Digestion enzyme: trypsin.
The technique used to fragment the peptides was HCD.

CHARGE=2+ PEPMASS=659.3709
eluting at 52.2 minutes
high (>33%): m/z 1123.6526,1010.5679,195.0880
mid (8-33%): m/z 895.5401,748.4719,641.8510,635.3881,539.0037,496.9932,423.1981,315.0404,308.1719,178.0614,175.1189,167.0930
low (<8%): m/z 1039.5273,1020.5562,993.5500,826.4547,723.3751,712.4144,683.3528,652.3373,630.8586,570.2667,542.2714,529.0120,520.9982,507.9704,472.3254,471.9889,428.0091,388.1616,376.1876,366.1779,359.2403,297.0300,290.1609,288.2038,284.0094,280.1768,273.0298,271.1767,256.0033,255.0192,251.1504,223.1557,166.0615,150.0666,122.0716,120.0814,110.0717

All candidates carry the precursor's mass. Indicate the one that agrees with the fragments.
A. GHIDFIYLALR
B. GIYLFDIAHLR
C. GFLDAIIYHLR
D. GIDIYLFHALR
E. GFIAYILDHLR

Final answer: A, GHIDFIYLALR.

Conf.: 99%
Annotated peaks:
110.07 imm. H
120.08 imm. F
167.09 a2
175.12 y1
195.09 b2
223.16 internal-HI-CO
251.15 internal-HI
271.18 y2-NH3
280.18 a3
288.20 y2
290.16 b3-H2O
308.17 b3
359.24 y3
366.18 internal-HID
376.19 internal-IDF
423.20 b4
472.33 y4
542.27 a5
570.27 b5
630.86 y10++
635.39 y5
683.35 b6
748.47 y6
895.54 y7
993.55 y8-NH3
1010.57 y8
1123.65 y9